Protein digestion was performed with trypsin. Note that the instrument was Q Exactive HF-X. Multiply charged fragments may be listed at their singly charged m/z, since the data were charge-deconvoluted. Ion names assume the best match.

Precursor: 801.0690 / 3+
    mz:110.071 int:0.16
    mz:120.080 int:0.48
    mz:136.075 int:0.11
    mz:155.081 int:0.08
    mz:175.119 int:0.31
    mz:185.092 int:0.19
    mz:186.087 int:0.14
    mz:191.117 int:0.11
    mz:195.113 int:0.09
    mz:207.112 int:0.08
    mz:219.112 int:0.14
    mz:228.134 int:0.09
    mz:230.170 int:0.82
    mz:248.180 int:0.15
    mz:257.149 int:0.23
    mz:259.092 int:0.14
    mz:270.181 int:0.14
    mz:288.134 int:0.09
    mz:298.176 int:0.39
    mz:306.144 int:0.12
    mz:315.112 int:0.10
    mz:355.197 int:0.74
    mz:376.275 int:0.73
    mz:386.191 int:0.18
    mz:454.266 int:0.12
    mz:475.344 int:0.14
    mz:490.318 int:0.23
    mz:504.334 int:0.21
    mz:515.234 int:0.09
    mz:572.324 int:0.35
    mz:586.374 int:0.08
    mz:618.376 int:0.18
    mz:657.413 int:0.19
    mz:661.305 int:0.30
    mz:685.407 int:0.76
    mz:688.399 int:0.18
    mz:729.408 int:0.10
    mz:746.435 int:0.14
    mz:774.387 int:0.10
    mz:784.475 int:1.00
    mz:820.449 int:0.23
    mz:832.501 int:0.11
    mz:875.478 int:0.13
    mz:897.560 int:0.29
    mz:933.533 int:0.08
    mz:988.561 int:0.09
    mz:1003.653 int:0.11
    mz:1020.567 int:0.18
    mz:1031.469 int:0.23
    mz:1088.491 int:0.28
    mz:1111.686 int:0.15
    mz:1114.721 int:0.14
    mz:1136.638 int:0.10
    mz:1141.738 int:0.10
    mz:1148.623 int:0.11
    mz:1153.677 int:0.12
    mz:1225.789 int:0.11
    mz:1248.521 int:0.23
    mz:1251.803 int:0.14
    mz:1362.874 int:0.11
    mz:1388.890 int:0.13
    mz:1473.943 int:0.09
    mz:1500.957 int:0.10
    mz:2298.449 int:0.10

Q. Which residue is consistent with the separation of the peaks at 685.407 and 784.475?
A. Here the gap is 99.068, a match for valine (V) with its residue mass of 99.068.

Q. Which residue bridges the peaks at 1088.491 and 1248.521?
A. The difference is 160.030, which corresponds to cysteine (C) with carbamidomethylation, residue mass 160.031.

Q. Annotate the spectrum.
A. 175.119 is y1 | 228.134 is int. LGG | 230.170 is tag ion | 270.181 is int. GIV | 315.112 is int. C[+57.0215]GP | 572.324 is b4 | 657.413 is a5 | 661.305 is y5 | 685.407 is b5 | 774.387 is y6 | 784.475 is b6 | 897.560 is b7 | 1031.469 is y8 | 1088.491 is y9 | 1153.677 is b10 | 1248.521 is y10

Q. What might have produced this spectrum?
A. [+229.1629]-DLGGIVLANAC[+57.0215]GPC[+57.0215]IGQWDR - almost certain, 99%